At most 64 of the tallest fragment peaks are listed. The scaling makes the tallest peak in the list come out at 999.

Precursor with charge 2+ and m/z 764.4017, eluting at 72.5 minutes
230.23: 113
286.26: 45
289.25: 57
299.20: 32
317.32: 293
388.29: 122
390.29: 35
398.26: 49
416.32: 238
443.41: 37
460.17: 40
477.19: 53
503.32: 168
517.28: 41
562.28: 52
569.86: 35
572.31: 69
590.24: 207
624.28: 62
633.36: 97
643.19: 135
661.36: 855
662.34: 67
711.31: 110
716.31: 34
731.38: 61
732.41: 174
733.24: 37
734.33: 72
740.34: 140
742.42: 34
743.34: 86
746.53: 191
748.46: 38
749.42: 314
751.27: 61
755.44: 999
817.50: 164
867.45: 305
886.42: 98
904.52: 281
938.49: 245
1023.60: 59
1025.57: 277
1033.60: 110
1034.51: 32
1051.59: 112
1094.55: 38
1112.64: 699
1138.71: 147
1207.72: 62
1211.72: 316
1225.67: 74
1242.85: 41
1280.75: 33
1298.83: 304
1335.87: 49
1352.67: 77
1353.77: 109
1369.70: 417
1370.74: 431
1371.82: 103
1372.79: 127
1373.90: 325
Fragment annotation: y3 +SQR = 390.29 | y4 +S = 477.19 | y5 +F = 624.28 | y6 +S = 711.31 | y8 +VG = 867.45 | y9 +A = 938.49 | y10 +S = 1025.57 | y11 +S = 1112.64 | y12 +V = 1211.72 | b1 +[TMT6plex]-S = 317.32 | b2 +V = 416.32 | b3 +S = 503.32 | b4 +S = 590.24 | b5 +A = 661.36 | b7 +VG = 817.50 | b8 +S = 904.52 | b9 +F = 1051.59 | b10 +S = 1138.71 | b11 +S = 1225.67 | b12 +Q = 1353.77 | y2-NH3 = 286.26 | y4-NH3 = 460.17 | y7-NH3 = 751.27 | y11-H2O = 1094.55 | b2-H2O = 398.26 | b4-H2O = 572.31 | b6-H2O = 742.42 | b8-H2O = 886.42 | b9-H2O = 1033.60 | b11-H2O = 1207.72 | a1 = 289.25 | a2 = 388.29 | a4 = 562.28 | a5 = 633.36 | a9 = 1023.60 | precursor-H2O 2+ = 755.44 | b5 isotope = 662.34 | b9-H2O isotope = 1034.51
Possible peptides:
1) [TMT6plex]-SVSSAVGSFSSQR | confident, 99%
PTMs: a TMT 6/10/11-plex tag on the N-terminus; Matched intensity: 66%; Protein's organism: Paratrimastix pyriformis; Precursor neutral mass: 1526.789 Da

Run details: Sample organism: Paratrimastix pyriformis. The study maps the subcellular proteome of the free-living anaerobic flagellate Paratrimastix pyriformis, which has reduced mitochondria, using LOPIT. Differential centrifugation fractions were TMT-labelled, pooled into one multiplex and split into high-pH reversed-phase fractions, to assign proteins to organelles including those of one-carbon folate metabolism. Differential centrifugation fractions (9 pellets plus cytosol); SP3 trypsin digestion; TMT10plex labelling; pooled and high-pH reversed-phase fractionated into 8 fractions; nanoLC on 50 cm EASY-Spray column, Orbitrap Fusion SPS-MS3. Sample conditions: material: cells; tmt channels: differential centrifugation subcellular fractions (LOPIT). Proteins were cut into peptides with trypsin. Peptides were fragmented with CID and the spectra were recorded on Orbitrap Fusion. The fragment scans are low resolution (about ±0.5 m/z).